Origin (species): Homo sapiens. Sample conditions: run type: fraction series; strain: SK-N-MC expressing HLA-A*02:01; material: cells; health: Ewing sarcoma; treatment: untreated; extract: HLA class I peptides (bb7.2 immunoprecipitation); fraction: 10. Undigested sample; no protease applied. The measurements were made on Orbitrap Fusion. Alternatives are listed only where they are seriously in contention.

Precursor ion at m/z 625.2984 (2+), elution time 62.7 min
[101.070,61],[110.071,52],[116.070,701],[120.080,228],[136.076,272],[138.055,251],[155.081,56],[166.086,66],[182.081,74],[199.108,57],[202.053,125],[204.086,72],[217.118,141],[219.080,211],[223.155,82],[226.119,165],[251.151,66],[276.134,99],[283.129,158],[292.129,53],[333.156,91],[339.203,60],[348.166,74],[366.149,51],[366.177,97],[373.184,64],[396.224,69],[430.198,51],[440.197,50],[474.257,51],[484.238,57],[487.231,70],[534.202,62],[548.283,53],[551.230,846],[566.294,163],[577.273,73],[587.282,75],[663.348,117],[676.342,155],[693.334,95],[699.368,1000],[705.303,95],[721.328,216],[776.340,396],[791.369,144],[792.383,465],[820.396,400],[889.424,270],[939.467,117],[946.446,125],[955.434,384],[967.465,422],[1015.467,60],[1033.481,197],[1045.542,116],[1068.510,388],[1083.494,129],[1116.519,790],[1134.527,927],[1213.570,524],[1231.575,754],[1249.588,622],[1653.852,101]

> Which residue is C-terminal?
P (proline).

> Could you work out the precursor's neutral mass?
1248.582 Da; that is (m/z − 1.00728) times 2.

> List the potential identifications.
AM(+15.99)FGQPGALGSTP (prob. 99%)

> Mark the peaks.
699.37 = y8 | 1134.53 = b12 | 551.23 = b5 | 1116.52 = b12-18 | 116.07 = y1 | 1249.59 = precursor | 776.34 = b8 | 889.42 = b9 | 120.08 = imm. F | 219.08 = b2 | 1033.48 = b11 | 226.12 = internal-QP | 217.12 = y2 | 946.45 = b10 | 705.30 = b7 | 333.16 = internal-FGQ | 487.23 = b5-64 | 396.22 = internal-PGALG | 534.20 = b5-17 | 101.07 = imm. Q | 339.20 = internal-PGAL | 1015.47 = b11-18 | 199.11 = y2-18 | 155.08 = b2-64 | 474.26 = y5 | 366.15 = b3

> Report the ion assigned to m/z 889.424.
Peak at m/z 889.424, assigned b9: the first 9 residues (AMFGQPGAL), charge 1+.

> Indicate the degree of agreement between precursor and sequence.
The theoretical m/z is 625.2977, which gives an error of +1.1 ppm.